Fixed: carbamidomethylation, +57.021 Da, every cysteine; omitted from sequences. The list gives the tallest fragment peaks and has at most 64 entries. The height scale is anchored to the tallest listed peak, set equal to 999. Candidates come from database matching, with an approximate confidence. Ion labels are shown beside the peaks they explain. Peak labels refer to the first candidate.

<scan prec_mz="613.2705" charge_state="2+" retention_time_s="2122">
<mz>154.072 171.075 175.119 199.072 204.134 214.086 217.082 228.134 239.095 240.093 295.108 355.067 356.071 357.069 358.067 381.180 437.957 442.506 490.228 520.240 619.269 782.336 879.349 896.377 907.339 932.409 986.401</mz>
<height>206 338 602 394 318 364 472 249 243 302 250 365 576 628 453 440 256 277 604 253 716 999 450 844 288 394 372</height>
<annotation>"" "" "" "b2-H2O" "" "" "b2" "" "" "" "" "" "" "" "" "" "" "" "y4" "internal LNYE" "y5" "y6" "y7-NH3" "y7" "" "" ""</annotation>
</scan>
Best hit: ESLNYENNDK, high, 99%
Modifications: none | Precursor mass error: +0.5 ppm | Bond coverage: 5 of 9 | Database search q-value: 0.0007 | Protein match: Polysaccharide chain length determinant N-terminal domain-containing protein (aq_506, O66795) | Residues: 295-304 | Measured neutral mass: 1224.526 Da | Order taken from the database: E1-S2, N7-K10

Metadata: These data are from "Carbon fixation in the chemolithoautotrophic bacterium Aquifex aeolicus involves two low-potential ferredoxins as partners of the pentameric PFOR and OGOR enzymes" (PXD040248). The origin of the sample is Aquifex aeolicus. Sample details: strain: VF5; material: cells; medium: SME mineral medium with thiosulfate under H2/CO2; time: late exponential phase; extract: total protein extract (5% SDS), S-Trap digestion. Proteolysis: trypsin. Mass spectrometer: Q Exactive. Fragmentation method: HCD.